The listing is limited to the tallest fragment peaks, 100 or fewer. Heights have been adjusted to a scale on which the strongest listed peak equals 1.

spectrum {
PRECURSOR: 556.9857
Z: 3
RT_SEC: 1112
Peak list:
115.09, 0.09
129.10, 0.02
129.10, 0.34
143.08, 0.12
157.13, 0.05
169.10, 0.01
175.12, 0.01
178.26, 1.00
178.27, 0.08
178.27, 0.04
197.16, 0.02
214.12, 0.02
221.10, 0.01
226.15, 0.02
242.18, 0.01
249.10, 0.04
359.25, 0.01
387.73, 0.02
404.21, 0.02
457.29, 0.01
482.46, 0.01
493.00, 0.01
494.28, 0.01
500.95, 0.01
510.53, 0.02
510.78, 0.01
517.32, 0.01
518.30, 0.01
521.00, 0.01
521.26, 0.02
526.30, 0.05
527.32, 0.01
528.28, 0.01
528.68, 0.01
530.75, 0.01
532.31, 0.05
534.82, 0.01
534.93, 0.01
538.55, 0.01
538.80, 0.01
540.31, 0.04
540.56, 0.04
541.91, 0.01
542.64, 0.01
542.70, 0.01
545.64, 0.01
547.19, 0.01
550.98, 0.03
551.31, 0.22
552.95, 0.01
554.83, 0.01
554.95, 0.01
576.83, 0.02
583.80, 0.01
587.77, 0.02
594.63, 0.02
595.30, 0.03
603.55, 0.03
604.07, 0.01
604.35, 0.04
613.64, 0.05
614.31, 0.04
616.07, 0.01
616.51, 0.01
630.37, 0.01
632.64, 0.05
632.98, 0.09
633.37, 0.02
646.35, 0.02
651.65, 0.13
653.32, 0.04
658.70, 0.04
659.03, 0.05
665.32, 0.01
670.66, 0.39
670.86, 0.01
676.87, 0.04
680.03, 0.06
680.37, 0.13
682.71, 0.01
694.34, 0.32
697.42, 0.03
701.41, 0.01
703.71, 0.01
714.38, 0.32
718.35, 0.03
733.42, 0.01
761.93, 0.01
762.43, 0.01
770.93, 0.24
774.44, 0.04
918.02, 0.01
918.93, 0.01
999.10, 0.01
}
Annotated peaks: 404.21 y4; 532.31 y5; 646.35 y6; 774.44 y7; 387.73 y7 2+; 670.86 y12 2+; 714.38 y13 2+; 770.93 y14 2+; 242.18 b2; 633.37 b11 2+; 697.42 b12 2+; 761.93 b13 2+; 550.98 p-H2O 3+; 551.31 p-NH3 3+; 762.43 b13 2+ iso1
Candidate: KLSGFSFKKNKKEAG, 99%
Modifications: none | Chemical formula: C76H125N21O21 | Error: -0.4 ppm | Matched intensity: 20% | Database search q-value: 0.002 | Protein match: Myristoylated alanine-rich C-kinase substrate (MARCKS, P29966) | Protein positions: 165-179 | Organism: Homo sapiens | Order not shown by the fragments: G4-K8, A14-G15

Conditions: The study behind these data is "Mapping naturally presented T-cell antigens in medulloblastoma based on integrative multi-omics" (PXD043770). Organism(s): Homo sapiens. Sample details: material: brain tumor tissue; clinical group: medulloblastoma; extract: HLA class II immunoprecipitation (Tü39 and L243). Digestion protocol: none (no protease). Fragmentation: HCD; instrument: Orbitrap Fusion Lumos.